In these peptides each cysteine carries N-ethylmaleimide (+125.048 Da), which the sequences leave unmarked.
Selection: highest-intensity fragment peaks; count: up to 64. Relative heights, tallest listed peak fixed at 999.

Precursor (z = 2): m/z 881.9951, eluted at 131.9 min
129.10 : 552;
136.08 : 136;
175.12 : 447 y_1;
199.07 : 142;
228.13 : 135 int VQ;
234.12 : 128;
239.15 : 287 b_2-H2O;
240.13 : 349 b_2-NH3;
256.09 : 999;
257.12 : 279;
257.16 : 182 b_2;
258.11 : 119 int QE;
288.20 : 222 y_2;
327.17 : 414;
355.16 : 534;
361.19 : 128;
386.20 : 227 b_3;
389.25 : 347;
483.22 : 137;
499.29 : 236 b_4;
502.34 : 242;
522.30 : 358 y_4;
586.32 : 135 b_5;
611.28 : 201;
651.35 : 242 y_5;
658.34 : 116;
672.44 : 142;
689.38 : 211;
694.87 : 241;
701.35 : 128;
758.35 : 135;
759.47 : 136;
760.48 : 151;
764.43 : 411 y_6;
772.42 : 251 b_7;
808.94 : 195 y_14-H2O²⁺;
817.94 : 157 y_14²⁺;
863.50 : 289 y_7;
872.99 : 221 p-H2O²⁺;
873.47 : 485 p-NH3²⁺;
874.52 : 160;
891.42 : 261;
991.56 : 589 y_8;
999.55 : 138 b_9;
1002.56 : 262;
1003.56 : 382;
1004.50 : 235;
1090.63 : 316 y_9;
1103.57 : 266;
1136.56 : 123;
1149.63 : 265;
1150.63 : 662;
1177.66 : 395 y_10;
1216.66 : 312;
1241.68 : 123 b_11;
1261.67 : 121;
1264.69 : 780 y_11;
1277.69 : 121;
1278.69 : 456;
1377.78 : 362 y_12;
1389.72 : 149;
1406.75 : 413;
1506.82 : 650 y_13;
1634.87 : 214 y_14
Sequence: KQELSSVQVLESFIR, 99%
Modified residues: none
Calculated monoisotopic mass: 1761.9625 Da
Error: +7.5 ppm
Cleavages seen: 13 of 14
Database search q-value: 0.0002
From protein: LD05247p (Dmel\CG8839, Q7K2E1)

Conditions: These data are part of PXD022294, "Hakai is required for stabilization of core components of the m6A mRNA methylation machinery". Biological source: Drosophila melanogaster. Conditions of this sample: strain: S2R+; material: cells; silac mix: Hakai knockdown (heavy) vs lacZ control knockdown (light), forward. Enzymatic digestion was performed using trypsin. Fragmentation: HCD; instrument: Q Exactive Plus.